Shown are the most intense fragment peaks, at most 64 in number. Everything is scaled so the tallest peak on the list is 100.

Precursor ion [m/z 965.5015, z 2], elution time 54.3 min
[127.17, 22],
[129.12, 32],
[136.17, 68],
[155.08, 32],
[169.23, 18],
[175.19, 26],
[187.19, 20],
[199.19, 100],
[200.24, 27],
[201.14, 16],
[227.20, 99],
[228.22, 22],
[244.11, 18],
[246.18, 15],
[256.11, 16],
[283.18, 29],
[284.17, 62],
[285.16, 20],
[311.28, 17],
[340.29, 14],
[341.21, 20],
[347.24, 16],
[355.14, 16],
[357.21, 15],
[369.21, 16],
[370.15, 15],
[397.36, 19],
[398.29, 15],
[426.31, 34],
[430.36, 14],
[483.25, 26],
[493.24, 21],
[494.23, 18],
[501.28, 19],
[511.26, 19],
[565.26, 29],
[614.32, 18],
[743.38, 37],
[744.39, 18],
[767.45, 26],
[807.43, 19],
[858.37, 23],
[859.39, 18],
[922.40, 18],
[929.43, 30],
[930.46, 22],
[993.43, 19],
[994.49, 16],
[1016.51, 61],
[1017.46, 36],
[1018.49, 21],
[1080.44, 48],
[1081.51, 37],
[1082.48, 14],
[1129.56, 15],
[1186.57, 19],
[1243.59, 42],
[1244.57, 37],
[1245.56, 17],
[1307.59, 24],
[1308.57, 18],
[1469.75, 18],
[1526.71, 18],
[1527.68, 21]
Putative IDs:
#1 LLIGPEGGLSADEIAM[Oxidation]TAR 99%
Modifications: oxidation on M16 | Chemical formula: C82H140N22O29S | Share of listed intensity explained: 33% | Protein: Ribosomal RNA small subunit methyltransferase E (rsmE, P0AGL7) | Residues: 191-209 | Organism: Escherichia coli | Precursor neutral mass: 1928.988 Da
Assigned peaks:
a2+	199.19
b2+	227.20
y10+	1080.44
y10+ 13C	1081.51
y5+	565.26
y1+	175.19
y15++	767.45
y13+	1307.59
b4+	397.36
y9+	993.43
y7+	807.43
y8+	922.40
y4+ or b5+	494.23
y13+ 13C	1308.57
y3+	347.24
a4+	369.21
y2+	246.18
b3+	340.29

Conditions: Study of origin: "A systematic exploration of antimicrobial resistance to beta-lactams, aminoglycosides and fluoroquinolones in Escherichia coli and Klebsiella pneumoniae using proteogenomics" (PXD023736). Species of origin: Escherichia coli. Sample conditions: material: cell pellet; medium: Mueller-Hinton II broth; time: overnight culture. Digestion enzyme: trypsin. Data were collected with HCD fragmentation on Orbitrap Fusion Lumos. Low-resolution MS/MS; allow 0.5 m/z on fragment masses.